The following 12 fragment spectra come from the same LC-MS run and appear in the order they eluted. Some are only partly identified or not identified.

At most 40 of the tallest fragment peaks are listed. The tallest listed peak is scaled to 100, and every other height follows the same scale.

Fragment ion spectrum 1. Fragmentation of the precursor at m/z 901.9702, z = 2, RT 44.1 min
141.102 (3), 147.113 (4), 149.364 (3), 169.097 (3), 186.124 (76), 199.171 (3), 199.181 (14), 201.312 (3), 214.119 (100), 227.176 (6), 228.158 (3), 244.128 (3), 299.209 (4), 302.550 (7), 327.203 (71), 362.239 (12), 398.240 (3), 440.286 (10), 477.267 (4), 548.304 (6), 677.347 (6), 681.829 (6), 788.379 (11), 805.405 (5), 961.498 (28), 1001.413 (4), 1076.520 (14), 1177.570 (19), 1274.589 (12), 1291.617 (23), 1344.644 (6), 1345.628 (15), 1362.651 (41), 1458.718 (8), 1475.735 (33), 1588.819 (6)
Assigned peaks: 147.113 y1; 362.239 y3; 477.267 y4; 548.304 y5; 677.347 y6; 805.405 y7; 961.498 y9; 1076.520 y10; 1177.570 y11; 1291.617 y12; 1362.651 y13; 681.829 y13^2; 1475.735 y14; 1588.819 y15; 214.119 b2; 327.203 b3; 440.286 b4; 788.379 y7-NH3; 1274.589 y12-NH3; 1344.644 y13-H2O; 1345.628 y13-NH3; 1458.718 y14-NH3; 186.124 a2; 299.209 a3; 199.181 int. II-CO; 227.176 int. II; 244.128 int. DK
Peptide matches:
* NVIIANTDGVQEADKSK isolated at M+1 (0.99)
Modified residues: none | Bond coverage: 13 of 16 | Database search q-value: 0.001

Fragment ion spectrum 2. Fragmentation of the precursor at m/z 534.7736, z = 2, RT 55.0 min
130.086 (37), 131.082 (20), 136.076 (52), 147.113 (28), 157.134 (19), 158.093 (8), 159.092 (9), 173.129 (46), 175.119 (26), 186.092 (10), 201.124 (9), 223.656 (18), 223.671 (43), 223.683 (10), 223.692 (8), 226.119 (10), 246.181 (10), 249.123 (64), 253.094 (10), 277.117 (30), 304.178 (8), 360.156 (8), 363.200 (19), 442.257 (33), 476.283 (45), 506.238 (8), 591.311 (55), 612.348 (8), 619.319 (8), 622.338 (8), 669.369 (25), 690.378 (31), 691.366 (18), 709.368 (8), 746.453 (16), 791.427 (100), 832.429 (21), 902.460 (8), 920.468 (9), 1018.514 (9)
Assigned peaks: 175.119 y1; 363.200 y3; 476.283 y4; 591.311 y5; 690.378 y6; 791.427 y7; 920.468 y8; 277.117 b2; 158.093 y1-NH3; 902.460 y8-H2O; 360.156 b3-H2O; 249.123 a2; 173.129 int. TV-CO; 201.124 int. TV
Peptide matches:
* FETVDLTSR isolated at M+1 (0.99)
Modified residues: none | Bond coverage: 7 of 8 | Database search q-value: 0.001

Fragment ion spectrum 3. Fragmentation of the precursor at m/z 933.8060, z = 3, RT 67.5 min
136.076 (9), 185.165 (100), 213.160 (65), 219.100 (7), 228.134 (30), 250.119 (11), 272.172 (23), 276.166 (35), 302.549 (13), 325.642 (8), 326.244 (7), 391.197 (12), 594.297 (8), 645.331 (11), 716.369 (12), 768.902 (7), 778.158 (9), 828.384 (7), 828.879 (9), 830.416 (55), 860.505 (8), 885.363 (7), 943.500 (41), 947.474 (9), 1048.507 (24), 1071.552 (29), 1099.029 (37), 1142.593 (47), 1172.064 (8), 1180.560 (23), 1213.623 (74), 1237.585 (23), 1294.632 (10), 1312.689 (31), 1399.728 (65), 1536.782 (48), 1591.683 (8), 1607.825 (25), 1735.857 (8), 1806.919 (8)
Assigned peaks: 272.172 y2; 645.331 y6; 716.369 y7; 830.416 y8; 943.500 y9; 1071.552 y10; 1142.593 y11; 1213.623 y12; 1312.689 y13; 1536.782 y15; 768.902 y15^2; 1607.825 y16; 1735.857 y17; 1806.919 y18; 947.474 y19^2; 1048.507 y21^2; 1099.029 y22^2; 1180.560 y23^2; 1237.585 y24^2; 213.160 b2; 326.244 b3; 1172.064 y23-NH3^2; 185.165 a2; 228.134 int. IN; 391.197 int. INY; 136.076 imm(Y)
Peptide matches:
* LVINYTSDSAQAH(+15.99)AVAAQINANSATPR (0.45)
* another sequence or form (0.55)

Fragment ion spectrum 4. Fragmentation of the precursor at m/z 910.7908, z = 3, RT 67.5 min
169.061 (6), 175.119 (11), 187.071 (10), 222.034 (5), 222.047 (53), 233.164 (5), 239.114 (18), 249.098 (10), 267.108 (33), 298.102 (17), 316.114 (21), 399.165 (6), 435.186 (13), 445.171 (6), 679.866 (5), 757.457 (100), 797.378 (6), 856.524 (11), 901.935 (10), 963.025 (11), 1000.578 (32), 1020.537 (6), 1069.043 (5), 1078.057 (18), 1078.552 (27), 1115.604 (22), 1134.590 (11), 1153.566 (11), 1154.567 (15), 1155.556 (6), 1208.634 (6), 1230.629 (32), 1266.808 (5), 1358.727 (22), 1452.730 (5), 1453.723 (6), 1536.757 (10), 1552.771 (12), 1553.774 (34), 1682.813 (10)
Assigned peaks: 757.457 y7; 856.524 y8; 1000.578 y10; 1115.604 y11; 1230.629 y12; 1358.727 y13; 679.866 y13^2; 963.025 y18^2; 1020.537 y19^2; 1078.057 y20^2; 1134.590 y21^2; 187.071 b2; 316.114 b3; 1069.043 y20-H2O^2; 169.061 b2-H2O; 298.102 b3-H2O; 445.171 b4-H2O; 239.114 int. TH; 1078.552 y20^2 M+1
Peptide matches:
* EGEFIDDKSTHLKDDGSVPSISLAR(+14.02) (0.35)
* another sequence or form (0.65)

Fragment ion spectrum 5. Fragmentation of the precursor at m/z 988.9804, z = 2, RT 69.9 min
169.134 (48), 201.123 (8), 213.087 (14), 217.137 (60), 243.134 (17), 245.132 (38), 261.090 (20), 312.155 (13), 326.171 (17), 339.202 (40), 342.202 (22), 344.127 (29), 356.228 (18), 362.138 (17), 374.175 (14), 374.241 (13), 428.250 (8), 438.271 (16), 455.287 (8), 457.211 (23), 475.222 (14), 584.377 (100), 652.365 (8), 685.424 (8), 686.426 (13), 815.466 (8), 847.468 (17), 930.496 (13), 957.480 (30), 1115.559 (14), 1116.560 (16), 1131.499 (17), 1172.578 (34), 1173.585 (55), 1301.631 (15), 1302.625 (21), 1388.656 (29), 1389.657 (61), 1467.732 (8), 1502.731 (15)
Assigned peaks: 374.241 y3; 584.377 y5; 685.424 y6; 1115.559 y10; 1172.578 y11; 1301.631 y12; 1388.656 y13; 245.132 b2; 374.175 b3; 475.222 b4; 356.228 y3-H2O; 457.211 b4-H2O; 217.137 a2; 339.202 int. PLQ; 344.127 int. MET-H2O; 362.138 int. MET; 438.271 int. PLQV; 686.426 y6 M+1; 1116.560 y10 M+1; 1173.585 y11 M+1; 1302.625 y12 M+1; 1389.657 y13 M+1
Peptide matches:
* LMETLSEGGEDETPLQVK isolated at M+1 (0.99)
Modified residues: none | Bond coverage: 10 of 17 | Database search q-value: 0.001

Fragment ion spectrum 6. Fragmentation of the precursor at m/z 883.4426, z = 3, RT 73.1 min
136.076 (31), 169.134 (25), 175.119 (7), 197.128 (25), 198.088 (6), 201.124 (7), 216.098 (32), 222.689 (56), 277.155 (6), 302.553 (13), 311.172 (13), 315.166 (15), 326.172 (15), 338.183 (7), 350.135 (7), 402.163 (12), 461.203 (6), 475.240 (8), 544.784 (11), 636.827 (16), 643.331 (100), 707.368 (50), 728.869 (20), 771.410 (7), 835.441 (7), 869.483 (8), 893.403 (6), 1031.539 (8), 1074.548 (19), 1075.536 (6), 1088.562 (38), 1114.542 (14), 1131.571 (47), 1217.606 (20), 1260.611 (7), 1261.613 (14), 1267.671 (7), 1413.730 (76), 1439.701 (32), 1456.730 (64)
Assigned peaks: 175.119 y1; 338.183 y2; 475.240 y3; 643.331 y5; 1074.548 y8; 1131.571 y9; 1260.611 y10; 1456.730 y12; 728.869 y12^2; 201.124 b2; 893.403 b8; 1114.542 y9-NH3; 1439.701 y12-NH3; 311.172 b3-H2O; 169.134 int. VP-CO; 197.128 int. VP; 198.088 int. SQ-H2O; 216.098 int. SQ; 277.155 int. YI; 326.172 int. PVE; 350.135 int. ADY; 402.163 int. SQAD; 136.076 imm(Y)
Peptide matches:
* LSQSQADYISVPVEGPYK(+43.01)PAHYR (0.35)
* another sequence or form (0.65)

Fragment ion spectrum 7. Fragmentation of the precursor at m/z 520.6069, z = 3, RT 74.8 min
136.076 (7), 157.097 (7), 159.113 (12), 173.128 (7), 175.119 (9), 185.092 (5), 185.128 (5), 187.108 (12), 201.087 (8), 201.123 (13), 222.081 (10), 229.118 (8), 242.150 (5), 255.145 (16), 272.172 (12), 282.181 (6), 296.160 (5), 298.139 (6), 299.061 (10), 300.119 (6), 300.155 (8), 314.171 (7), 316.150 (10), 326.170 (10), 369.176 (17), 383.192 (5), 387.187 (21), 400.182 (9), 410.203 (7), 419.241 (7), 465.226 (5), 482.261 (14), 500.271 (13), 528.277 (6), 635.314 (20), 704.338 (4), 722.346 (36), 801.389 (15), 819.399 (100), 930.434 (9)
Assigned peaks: 175.119 y1; 272.172 y2; 419.241 y3; 635.314 y5; 722.346 y6; 819.399 y7; 410.203 y7^2; 201.123 b2; 500.271 b5; 255.145 y2-NH3; 704.338 y6-H2O; 801.389 y7-H2O; 930.434 y8-NH3; 465.226 y8-H2O^2; 282.181 b3-H2O; 482.261 b5-H2O; 173.128 a2; 157.097 int. PS-CO; 159.113 int. SV-CO; 185.092 int. PS; 185.128 int. AL; 187.108 int. SV; 201.087 int. EA; 229.118 int. VE; 242.150 int. LQ; 296.160 int. EAL-H2O; 298.139 int. SVE-H2O; 300.119 int. PSD; 300.155 int. VEA; 314.171 int. EAL; 316.150 int. SVE; 387.187 int. SVEA
Peptide matches:
* ISVEALQPSDTFPR (0.99)
Modified residues: none | Bond coverage: 8 of 13 | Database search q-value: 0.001 | Peptide ends: one end was not made by the enzyme

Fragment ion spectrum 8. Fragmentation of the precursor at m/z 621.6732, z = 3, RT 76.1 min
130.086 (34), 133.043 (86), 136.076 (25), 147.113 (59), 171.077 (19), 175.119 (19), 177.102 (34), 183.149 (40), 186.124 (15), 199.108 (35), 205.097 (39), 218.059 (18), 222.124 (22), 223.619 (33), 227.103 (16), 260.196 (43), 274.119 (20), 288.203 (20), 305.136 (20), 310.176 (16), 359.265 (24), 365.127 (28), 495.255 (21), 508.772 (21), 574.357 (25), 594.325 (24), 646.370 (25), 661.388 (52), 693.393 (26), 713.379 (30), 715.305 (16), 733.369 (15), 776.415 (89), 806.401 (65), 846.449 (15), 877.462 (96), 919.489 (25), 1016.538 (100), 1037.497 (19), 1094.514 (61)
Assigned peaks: 147.113 y1; 310.176 y2; 495.255 y4; 594.325 y5; 693.393 y6; 713.379 b6; 776.415 b14^2; 130.086 y1-NH3; 136.076 imm(Y)
Peptide matches:
* SMRPLQLENVVVGQYK isolated at M+2 (0.90)
Modified residues: none | Bond coverage: 6 of 15 | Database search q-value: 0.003

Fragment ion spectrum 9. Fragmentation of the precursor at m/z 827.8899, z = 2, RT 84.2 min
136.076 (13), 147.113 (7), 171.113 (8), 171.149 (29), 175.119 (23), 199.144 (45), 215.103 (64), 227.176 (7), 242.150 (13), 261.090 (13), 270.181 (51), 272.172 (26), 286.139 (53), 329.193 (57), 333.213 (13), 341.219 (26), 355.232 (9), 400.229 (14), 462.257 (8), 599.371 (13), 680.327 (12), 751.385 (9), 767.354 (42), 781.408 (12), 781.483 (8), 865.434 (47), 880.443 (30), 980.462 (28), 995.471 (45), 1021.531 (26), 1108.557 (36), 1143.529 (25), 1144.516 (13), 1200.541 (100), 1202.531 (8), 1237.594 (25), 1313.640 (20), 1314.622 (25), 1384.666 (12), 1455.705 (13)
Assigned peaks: 147.113 y1; 333.213 y3; 462.257 y4; 680.327 y6; 767.354 y7; 880.443 y8; 995.471 y9; 1108.557 y10; 1237.594 y11; 215.103 b2; 286.139 b3
Peptide matches:
* VDAMELDLSSMESVK isolated at M+1 (0.99)
Modified residues: none | Bond coverage: 11 of 14 | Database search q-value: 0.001

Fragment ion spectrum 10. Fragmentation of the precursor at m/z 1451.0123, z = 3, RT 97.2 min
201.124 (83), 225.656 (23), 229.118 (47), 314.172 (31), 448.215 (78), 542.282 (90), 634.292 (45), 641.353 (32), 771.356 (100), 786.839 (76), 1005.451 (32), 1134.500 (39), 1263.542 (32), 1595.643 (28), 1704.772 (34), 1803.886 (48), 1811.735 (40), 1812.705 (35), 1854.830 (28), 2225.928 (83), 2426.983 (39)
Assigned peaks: 448.215 y4; 634.292 y5; 771.356 y6; 1005.451 y8; 1134.500 y9; 1263.542 y10; 1595.643 y13; 1811.735 y15; 2225.928 y19; 2426.983 y21; 1704.772 y30^2; 229.118 b2; 542.282 b5; 641.353 b6; 201.124 a2; 314.172 int. IEA
Peptide matches:
* EVIEAVTSINDKPLVMALSNPTSQ(+0.98)SEC(+57.02)TAEEAYHWSEGR isolated at M+1 (0.45)
* EVIEAVTSINDKPLVMALSN(+0.98)PTSQSEC(+57.02)TAEEAYHWSEGR isolated at M+1 (0.35)
* EVIEAVTSIN(+0.98)DKPLVMALSNPTSQSEC(+57.02)TAEEAYHWSEGR isolated at M+1 (0.10)

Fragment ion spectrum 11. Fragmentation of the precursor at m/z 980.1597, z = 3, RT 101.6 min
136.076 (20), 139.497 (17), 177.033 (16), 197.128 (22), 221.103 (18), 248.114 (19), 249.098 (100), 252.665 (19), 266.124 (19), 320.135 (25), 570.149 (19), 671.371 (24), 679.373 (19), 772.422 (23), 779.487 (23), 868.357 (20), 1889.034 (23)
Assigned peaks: 671.371 y6; 772.422 y7; 1889.034 y17; 266.124 b2; 248.114 b2-H2O; 249.098 b2-NH3; 320.135 b3-NH3; 868.357 b8-H2O; 197.128 int. PV; 136.076 imm(Y)
Peptide matches:
* QHAFDASEYPVVITLEDHLTPDLQAK isolated at M+1 (0.60)
* another sequence or form (0.40)

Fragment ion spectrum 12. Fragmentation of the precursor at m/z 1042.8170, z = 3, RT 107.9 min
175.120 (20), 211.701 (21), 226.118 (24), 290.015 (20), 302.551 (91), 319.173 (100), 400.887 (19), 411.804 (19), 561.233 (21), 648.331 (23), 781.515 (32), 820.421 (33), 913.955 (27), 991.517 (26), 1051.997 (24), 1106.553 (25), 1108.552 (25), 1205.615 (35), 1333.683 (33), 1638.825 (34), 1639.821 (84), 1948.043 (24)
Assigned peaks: 175.120 y1; 319.173 y3; 648.331 y6; 991.517 y9; 1106.553 y10; 1205.615 y11; 1333.683 y12; 1638.825 y15; 561.233 b5; 226.118 b2-H2O; 1639.821 y15 M+1
Peptide matches:
* DKGEMMSMIYNWPAHQVDMIVLTDGSR isolated at M+2 (0.45)
* DKGEMMSMIYN(+0.98)WPAHQVDMIVLTDGSR isolated at M+1 (0.35)
* DKGEMMSMIYNWPAHQ(+0.98)VDMIVLTDGSR isolated at M+1 (0.10)
The extra dalton could be deamidation or an isotope peak.

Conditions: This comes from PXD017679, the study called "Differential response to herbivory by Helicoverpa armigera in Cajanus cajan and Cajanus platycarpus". The sample analysed here came from Cajanus cajan. The sample: material: leaf. enzyme=trypsin. Which instrument? Q Exactive HF.